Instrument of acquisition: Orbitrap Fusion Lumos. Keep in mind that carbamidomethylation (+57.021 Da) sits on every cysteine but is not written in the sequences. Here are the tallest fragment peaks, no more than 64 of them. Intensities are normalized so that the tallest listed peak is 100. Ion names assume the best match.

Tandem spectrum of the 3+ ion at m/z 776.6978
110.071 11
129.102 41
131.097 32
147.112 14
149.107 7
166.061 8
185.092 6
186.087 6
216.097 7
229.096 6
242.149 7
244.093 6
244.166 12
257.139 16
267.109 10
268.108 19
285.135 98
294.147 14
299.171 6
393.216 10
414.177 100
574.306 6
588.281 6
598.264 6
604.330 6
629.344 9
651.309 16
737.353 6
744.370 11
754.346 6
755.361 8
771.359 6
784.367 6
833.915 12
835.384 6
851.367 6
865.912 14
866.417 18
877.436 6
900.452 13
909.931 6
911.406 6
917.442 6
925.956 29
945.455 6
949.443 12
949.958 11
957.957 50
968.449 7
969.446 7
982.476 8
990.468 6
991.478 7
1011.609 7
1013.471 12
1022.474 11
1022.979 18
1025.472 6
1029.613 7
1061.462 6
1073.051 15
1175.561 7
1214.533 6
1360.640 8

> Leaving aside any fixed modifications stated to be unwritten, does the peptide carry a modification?
Yes. The peptide carries the following: oxidation on M12 and oxidation on M20.

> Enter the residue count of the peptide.
Number of residues: 21.

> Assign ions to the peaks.
147.112: y1
294.147: y2
393.216: y3
629.344: y5
744.370: y6
900.452: y8
1175.561: y10
588.281: y10++
1360.640: y12
865.912: y16++
957.957: y18++
1022.474: y19++
285.135: b2
414.177: b3
598.264: b5
968.449: b9
1025.472: b10
129.102: y1-H2O
833.915: y16-CH4SO++
925.956: y18-CH4SO++
949.443: y18-NH3++
990.468: y19-CH4SO++
1013.471: y19-H2O++
851.367: b8-H2O
257.139: a2
755.361: prec-CH4SO+++
185.092: internal PS
186.087: internal GQ
267.109: internal HE
110.071: immonium H
866.417: y16++ 13C
949.958: y18-NH3++ 13C
969.446: b9 13C
1022.979: y19++ 13C

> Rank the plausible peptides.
{"FHEPSPSSVGQM(ox)QGVDHVVM(ox)K": 0.99}

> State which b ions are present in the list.
b2, b3, b5, b9 and b10.

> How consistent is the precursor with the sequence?
From the calculated m/z, 776.6964, an error of +1.8 ppm follows.

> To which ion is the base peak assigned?
At m/z 414.177: b3, corresponding to the first 3 residues (FHE), charge 1+.

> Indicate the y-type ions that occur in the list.
y1, y2, y3, y5, y6, y8, y10, y12, y16, y18 and y19.